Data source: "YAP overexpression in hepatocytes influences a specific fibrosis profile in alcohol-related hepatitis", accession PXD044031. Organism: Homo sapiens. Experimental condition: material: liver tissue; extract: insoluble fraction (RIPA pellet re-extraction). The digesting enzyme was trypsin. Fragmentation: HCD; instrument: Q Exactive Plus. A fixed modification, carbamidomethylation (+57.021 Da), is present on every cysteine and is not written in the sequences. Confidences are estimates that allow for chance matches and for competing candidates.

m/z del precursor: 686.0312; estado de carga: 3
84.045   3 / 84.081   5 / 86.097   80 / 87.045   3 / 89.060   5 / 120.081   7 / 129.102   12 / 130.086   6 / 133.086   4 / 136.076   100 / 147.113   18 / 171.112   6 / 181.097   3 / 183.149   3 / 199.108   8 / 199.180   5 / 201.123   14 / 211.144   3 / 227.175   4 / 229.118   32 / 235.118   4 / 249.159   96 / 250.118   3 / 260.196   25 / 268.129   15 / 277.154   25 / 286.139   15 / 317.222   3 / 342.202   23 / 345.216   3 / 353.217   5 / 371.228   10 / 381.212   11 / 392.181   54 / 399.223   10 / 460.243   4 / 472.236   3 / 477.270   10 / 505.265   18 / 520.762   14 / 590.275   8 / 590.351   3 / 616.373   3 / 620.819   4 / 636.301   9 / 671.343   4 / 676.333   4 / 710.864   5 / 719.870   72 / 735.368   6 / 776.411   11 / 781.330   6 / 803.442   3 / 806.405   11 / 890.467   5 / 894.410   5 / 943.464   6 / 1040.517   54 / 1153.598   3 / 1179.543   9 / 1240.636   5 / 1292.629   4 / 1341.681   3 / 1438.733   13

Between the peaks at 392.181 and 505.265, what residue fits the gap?
The gap comes to 113.084. The residue that fits is leucine or isoleucine (L/I), residue mass 113.084.

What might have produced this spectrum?
YIDLLPTSLPHAVTCDIK (prob. 99%)

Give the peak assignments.
147.113: y1 +K
260.196: y2 +I
268.129: y4^2 +CD
636.301: y5 +T
735.368: y6 +V
806.405: y7 +A
943.464: y8 +H
472.236: y8^2
1040.517: y9 +P
520.762: y9^2
1153.598: y10 +L
1240.636: y11 +S
620.819: y11^2
1341.681: y12 +T
671.343: y12^2
1438.733: y13 +P
719.870: y13^2
776.411: y14^2 +L
890.467: y16^2 +DL
277.154: b2 +YI
392.181: b3 +D
505.265: b4 +L
129.102: y1-18
130.086: y1-17
710.864: y13-18^2
249.159: a2
477.270: a4
171.112: AV internal
181.097: PT-18 internal
183.149: LP-28 internal
199.108: PT internal
199.180: LL-28 internal
201.123: SL internal
211.144: LP internal
227.175: LL internal
229.118: ID internal
235.118: PH internal
286.139: PTS internal
342.202: IDL internal
399.223: LPTS internal
84.081: imm K-17
86.097: imm L/I
136.076: imm Y

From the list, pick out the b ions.
b2, b3 and b4.

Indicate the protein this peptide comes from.
Cytochrome P450 2C9 (CYP2C9, P11712), residues 358 to 375.

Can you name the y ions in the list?
y1, y2, y4, y5, y6, y7, y8, y9, y10, y11, y12, y13, y14 and y16.